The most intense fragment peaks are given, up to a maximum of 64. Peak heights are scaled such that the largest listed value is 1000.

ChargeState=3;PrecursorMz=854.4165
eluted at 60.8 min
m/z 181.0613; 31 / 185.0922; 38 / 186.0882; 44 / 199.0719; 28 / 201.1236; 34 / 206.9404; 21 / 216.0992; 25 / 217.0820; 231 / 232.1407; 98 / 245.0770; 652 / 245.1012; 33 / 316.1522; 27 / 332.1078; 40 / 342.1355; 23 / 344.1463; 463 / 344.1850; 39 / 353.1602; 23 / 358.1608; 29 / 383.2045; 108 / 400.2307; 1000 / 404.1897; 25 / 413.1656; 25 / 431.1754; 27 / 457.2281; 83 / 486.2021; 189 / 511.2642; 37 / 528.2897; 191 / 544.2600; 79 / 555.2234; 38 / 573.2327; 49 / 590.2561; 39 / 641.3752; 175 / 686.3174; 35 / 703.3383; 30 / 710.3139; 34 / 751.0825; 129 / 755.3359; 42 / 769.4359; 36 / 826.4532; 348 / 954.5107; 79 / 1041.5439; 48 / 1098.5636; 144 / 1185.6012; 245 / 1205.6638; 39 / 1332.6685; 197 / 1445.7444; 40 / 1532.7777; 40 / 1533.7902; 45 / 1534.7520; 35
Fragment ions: y4 = 400.2307, y5 +Q = 528.2897, y6 +L = 641.3752, y7 +Q = 769.4359, y8 +G = 826.4532, y9 +Q = 954.5107, y10 +S = 1041.5439, y11 +G = 1098.5636, y12 +S = 1185.6012, y13 +F = 1332.6685, y14 +L = 1445.7444, y15 +S = 1532.7777, b2 +DE = 245.0770, b3 +V = 344.1463, b4 +L = 457.2281, b5 +S = 544.2600, y4-NH3 = 383.2045, y5-NH3 = 511.2642, a2 = 217.0820, a3 = 316.1522, internal SP = 185.0922, internal QG = 186.0882, internal LS = 201.1236, internal SQ = 216.0992, internal PSWD = 486.2021, internal PSWDS = 573.2327, internal PSWDSL = 686.3174, y15+i = 1533.7902
Sequences that fit:
1) DEVLSPSWDSLFSGSQGQLQPGAR (almost certain, 99%)
Molecular formula: C111H169N31O39 | Monoisotopic mass: 2560.2194 Da | Explained intensity: 85% | Cleavages seen: 16 of 23 | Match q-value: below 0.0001 | Source protein: Collagen alpha-1(XVIII) chain (Col18a1, P39061) | Protein positions: 1666-1689 | Protein's organism: Mus musculus | Precursor neutral mass: 2560.228 Da

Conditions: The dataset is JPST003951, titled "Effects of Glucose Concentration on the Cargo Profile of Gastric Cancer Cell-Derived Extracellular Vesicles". The biological material was derived from Mus musculus. Sample conditions: strain: GAN-KP gastric cancer cells; material: extracellular vesicles from conditioned medium. Digestion protease: trypsin. The instrument used was Q Exactive.